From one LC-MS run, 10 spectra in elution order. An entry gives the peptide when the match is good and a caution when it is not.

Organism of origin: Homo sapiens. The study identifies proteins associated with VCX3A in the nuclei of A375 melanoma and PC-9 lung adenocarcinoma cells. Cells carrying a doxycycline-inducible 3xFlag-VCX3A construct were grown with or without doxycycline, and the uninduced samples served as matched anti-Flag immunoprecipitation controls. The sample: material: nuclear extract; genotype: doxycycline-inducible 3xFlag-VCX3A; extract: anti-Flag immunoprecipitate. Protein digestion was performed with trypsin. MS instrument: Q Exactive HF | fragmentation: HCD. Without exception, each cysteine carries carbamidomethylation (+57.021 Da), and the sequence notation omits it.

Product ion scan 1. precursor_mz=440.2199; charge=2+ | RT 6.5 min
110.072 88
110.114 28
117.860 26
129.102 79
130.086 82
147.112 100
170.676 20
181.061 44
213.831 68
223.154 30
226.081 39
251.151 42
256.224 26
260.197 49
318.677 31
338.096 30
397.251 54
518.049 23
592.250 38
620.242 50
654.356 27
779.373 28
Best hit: [Gln->pyro-Glu]-QNEQHIK
Confidence: 0.98
Mods: cyclisation to pyroglutamate on the N-terminus
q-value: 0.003
Ions assigned: 147.112: y1, 260.197: y2, 397.251: y3, 654.356: y5, 226.081: b2, 620.242: b5, 129.102: y1-H2O, 130.086: y1-NH3, 318.677: y5-H2O^2+, 338.096: b3-NH3, 592.250: a5, 223.154: internal HI-CO, 251.151: internal HI, 110.072: immonium H

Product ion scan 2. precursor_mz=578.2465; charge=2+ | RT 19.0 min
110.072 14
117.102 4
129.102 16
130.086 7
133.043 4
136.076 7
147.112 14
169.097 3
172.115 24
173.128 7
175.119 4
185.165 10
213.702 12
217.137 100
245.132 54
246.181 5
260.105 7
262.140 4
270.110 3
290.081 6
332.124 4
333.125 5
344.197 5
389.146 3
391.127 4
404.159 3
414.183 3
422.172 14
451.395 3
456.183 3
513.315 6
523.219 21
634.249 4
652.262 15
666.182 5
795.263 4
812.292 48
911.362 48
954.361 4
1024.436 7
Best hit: MLVCETCDK
Confidence: 0.99
Mods: only the fixed ones
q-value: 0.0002
Ions assigned: 147.112: y1, 262.140: y2, 422.172: y3, 523.219: y4, 652.262: y5, 812.292: y6, 911.362: y7, 456.183: y7^2+, 1024.436: y8, 245.132: b2, 344.197: b3, 129.102: y1-H2O, 130.086: y1-NH3, 404.159: y3-H2O, 634.249: y5-H2O, 795.263: y6-NH3, 217.137: a2, 260.105: internal VC, 290.081: internal CE, 389.146: internal VCE, 391.127: internal CET, 133.043: immonium C(cam)

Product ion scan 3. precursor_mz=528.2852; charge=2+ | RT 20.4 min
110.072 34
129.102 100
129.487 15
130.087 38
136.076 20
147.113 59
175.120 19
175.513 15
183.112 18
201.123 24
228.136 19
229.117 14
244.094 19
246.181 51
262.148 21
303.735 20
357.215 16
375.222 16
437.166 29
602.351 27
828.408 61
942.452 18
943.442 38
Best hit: unknown

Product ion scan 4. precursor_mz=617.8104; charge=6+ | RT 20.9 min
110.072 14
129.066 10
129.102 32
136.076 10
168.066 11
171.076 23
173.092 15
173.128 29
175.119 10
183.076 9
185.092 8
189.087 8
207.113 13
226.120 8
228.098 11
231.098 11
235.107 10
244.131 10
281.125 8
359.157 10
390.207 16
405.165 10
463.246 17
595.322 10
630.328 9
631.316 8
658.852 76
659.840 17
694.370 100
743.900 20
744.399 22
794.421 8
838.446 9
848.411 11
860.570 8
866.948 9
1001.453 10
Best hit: KDDVTSSTGPHKELSSTEAGSTVAGAALRPSHHSQR
Confidence: 0.90
Mods: none
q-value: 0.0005
Ions assigned: 175.119: y1, 390.207: y3, 848.411: y7, 630.328: y11^2+, 658.852: y12^2+, 694.370: y13^2+, 463.246: y13^3+, 743.900: y14^2+, 794.421: y15^2+, 244.131: b2, 359.157: b3, 226.120: b2-H2O, 171.076: b3-H2O^2+, 129.066: internal AG, 185.092: internal PS, 189.087: internal TS, 231.098: internal TE, 110.072: immonium H, 744.399: y14^2+ iso1

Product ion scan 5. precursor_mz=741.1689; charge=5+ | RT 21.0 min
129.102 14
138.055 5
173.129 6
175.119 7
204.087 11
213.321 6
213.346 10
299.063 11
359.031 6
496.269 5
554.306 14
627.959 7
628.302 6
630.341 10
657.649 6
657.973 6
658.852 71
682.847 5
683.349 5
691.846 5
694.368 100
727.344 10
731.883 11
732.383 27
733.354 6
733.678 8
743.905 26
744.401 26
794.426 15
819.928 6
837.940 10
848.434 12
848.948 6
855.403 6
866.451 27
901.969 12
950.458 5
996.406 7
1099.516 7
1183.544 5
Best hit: KDDVTSSTGPHKELSSTEAGSTVAGAALRPSHHSQR
Confidence: 0.90
Mods: none
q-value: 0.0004
Ions assigned: 175.119: y1, 630.341: y11^2+, 658.852: y12^2+, 694.368: y13^2+, 743.905: y14^2+, 496.269: y14^3+, 794.426: y15^2+, 837.940: y16^2+, 866.451: y17^2+, 901.969: y18^2+, 950.458: b18^2+, 657.649: b19^3+, 733.354: y6-H2O, 628.302: b6-H2O, 1099.516: b22-H2O^2+, 744.401: y14^2+ iso1

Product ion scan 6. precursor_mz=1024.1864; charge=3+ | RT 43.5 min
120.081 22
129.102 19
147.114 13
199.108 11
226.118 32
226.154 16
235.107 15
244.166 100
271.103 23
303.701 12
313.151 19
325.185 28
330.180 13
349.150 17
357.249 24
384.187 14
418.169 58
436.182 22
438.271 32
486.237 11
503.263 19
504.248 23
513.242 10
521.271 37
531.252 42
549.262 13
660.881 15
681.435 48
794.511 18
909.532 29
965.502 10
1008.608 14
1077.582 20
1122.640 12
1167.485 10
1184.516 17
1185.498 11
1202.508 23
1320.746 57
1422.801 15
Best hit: FSNSIPQSQTGNSETATPTNVDLPQVIPK
Confidence: 0.90
Mods: none
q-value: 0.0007
Ions assigned: 147.114: y1, 244.166: y2, 357.249: y3, 681.435: y6, 794.511: y7, 909.532: y8, 1008.608: y9, 1122.640: y10, 1320.746: y12, 660.881: y12^2+, 235.107: b2, 349.150: b3, 436.182: b4, 549.262: b5, 129.102: y1-H2O, 226.154: y2-H2O, 418.169: b4-H2O, 531.252: b5-H2O, 521.271: a5, 199.108: internal TP, 226.118: internal PQ, 313.151: internal PQS, 325.185: internal PQV, 438.271: internal LPQV, 120.081: immonium F

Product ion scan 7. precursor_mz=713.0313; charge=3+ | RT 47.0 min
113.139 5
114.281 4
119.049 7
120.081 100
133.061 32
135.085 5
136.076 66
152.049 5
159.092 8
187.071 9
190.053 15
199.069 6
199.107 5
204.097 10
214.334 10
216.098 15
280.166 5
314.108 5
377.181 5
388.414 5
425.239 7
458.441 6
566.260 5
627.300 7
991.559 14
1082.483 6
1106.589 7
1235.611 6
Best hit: unidentified

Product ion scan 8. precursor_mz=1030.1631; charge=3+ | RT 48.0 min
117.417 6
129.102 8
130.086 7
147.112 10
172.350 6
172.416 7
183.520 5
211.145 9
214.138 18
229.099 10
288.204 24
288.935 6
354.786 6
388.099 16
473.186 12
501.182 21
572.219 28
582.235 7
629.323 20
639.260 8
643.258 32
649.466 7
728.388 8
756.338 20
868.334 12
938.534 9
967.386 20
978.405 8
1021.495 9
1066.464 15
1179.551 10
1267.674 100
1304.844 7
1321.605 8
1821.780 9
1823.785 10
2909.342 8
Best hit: no peptide assigned

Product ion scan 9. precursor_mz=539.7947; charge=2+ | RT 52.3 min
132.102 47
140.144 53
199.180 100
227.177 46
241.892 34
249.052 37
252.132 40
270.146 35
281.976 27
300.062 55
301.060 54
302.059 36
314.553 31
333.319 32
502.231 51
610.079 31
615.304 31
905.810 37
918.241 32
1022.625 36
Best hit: unassigned

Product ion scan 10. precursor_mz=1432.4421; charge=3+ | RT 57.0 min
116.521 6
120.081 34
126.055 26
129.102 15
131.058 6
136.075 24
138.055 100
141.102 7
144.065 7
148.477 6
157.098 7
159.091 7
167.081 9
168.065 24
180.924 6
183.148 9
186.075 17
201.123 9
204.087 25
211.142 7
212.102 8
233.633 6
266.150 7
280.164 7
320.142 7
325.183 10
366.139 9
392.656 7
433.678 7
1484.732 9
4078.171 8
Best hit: no peptide assigned